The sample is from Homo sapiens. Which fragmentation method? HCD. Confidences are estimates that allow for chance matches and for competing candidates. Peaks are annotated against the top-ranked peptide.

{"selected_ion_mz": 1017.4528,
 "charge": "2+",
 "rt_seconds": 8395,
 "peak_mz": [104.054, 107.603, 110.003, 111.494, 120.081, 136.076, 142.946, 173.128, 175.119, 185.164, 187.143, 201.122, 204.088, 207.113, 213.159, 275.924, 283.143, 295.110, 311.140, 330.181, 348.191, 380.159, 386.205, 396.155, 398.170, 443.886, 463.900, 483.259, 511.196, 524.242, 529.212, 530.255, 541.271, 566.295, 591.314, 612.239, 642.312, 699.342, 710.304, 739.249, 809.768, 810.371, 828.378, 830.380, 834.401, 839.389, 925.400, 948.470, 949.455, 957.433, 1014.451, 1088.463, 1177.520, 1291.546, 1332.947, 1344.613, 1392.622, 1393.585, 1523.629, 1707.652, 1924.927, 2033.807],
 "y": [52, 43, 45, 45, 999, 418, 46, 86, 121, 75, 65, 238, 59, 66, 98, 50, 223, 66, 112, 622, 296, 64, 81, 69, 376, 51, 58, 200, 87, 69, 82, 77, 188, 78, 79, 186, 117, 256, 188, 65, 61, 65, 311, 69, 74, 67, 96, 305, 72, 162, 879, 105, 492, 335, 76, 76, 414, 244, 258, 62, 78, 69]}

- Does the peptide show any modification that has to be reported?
  No, none to report.

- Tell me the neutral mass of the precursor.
  In daltons, 2032.891, from (m/z − 1.00728) × 2.

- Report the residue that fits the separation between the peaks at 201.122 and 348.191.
  The residue matching the gap of 147.069 is phenylalanine (F), residue mass 147.068.

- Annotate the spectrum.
  immonium M 104.054 | immonium F 120.081 | immonium Y 136.076 | a2 173.128 | b2 201.122 | int(FY-CO) 283.143 | int(YM) 295.110 | int(FY) 311.140 | b3-H2O 330.181 | b3 348.191 | int(SFY-H2O) 380.159 | y5-H2O 386.205 | int(YMT) 396.155 | int(SFY) 398.170 | int(SFYM) 529.212 | y6 541.271 | y7 642.312 | y8 699.342 | y9-H2O 810.371 | y9 828.378 | b7-H2O 839.389 | y10 957.433 | y11 1014.451 | y12 1177.520 | y13 1291.546 | y14 1392.622 | y15 1523.629

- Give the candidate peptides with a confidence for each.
  ISFYMTNYGEEGTHVGSAA
Assignment confidence: confident
Other candidates: -

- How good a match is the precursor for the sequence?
  The error is +3.6 ppm relative to the theoretical m/z of 1017.4491.

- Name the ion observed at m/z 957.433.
  At m/z 957.433: y10, corresponding to the last 10 residues (EEGTHVGSAA), charge 1+.

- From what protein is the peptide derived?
  2-oxoisovalerate dehydrogenase subunit alpha, mitochondrial (BCKDHA, P12694), residues 128 to 146.

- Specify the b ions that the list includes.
  b2 and b3.